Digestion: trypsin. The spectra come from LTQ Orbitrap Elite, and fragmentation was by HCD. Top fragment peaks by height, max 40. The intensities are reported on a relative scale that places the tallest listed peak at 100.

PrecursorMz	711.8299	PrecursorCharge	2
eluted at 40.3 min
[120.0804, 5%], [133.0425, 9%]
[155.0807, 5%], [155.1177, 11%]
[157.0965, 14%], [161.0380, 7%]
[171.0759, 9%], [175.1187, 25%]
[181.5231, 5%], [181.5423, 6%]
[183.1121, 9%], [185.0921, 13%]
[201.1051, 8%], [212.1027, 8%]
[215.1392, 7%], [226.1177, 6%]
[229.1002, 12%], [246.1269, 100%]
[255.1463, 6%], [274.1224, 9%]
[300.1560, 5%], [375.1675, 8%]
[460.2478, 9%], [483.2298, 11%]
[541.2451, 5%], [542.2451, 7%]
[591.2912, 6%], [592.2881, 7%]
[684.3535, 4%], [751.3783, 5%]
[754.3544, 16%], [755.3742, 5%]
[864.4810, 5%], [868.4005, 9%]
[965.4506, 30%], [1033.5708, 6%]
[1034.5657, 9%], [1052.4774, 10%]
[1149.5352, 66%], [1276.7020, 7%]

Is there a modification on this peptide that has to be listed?
Yes, the peptide carries carbamidomethylation on C1.

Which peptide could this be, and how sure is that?
C(+57.02)LPSPNYMVADR
Reliability: near certain

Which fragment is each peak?
133.0425 a1, 157.0965 internal PS-CO, 175.1187 y1, 185.0921 internal PS, 212.1027 internal PN, 246.1269 a2, 274.1224 b2, 375.1675 internal PNY, 460.2478 y4, 483.2298 y8^2+, 591.2912 y5, 754.3544 y6, 868.4005 y7, 965.4506 y8, 1052.4774 y9, 1149.5352 y10

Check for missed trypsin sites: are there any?
Zero missed sites.

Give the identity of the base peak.
You are looking at a2 at m/z 246.1269, which corresponds to the first 2 residues (CL), charge 1+, minus CO.

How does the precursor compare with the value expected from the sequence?
Taking 711.8289 as the calculated m/z, the error equals +1.5 ppm.

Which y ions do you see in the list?
y1, y4, y5, y6, y7, y8, y9 and y10.